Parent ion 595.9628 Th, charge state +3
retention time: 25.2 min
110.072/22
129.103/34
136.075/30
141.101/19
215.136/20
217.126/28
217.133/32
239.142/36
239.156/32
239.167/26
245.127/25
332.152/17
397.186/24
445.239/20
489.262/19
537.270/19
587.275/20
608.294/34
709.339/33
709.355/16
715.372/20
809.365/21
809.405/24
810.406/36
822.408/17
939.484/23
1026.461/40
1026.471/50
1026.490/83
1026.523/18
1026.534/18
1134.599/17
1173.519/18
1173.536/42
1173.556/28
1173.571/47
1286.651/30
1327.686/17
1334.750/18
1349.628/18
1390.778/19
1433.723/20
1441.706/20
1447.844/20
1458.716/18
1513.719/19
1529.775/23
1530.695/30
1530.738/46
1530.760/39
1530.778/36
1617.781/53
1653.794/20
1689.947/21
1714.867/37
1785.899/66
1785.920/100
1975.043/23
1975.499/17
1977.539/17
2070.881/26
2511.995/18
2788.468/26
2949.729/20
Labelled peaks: 537.27 is y4; 608.29 is y5; 709.36 is y6; 810.41 is y7; 939.48 is y8; 1026.47 is y9; 1173.54 is y10; 587.28 is y10++; 1286.65 is y11; 1433.72 is y12; 1530.74 is y13; 1617.78 is y14; 809.41 is y14++; 1714.87 is y15; 397.19 is y7-NH3++; 1513.72 is y13-NH3; 141.10 is a2; 1785.90 is precursor; 332.15 is int ETT
Assignment: APSPFLFSETTAMKCR
Match probability: 0.99
Alternative assignments: none in contention
Modified residues: none
Matched intensity: 33%
Bonds covered: 12 of 15
Source protein: Tumor necrosis factor alpha-induced protein 3 (TNFAIP3, P21580)
Position in protein: 464-479
Taxon: Homo sapiens
Residues the ladder does not order: M13-R16

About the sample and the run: The specimen is from Homo sapiens. HLA-DQ-bound peptides were purified with an HLA-DQ-specific antibody from 16 HLA-homozygous B lymphoblastoid cell lines covering 14 frequent HLA-DQ molecules. The data were used to train and evaluate a peptide presentation predictor and to test whether trans-only HLA-DQ alpha/beta variants contribute to the HLA-DQ immunopeptidome. Each cell line's eluate was fractionated by reversed-phase HPLC, and each fraction was run separately. Experimental condition: run type: fraction series; strain: IHW09075; material: HLA-homozygous B lymphoblastoid cells; medium: RPMI with 15% fetal bovine serum and sodium pyruvate; extract: HLA-DQ-bound peptides (SPVL3 antibody affinity eluate); fraction: RP-HPLC fraction 23. No protease digestion was performed before the peptides were measured. Instrument: TripleTOF 5600.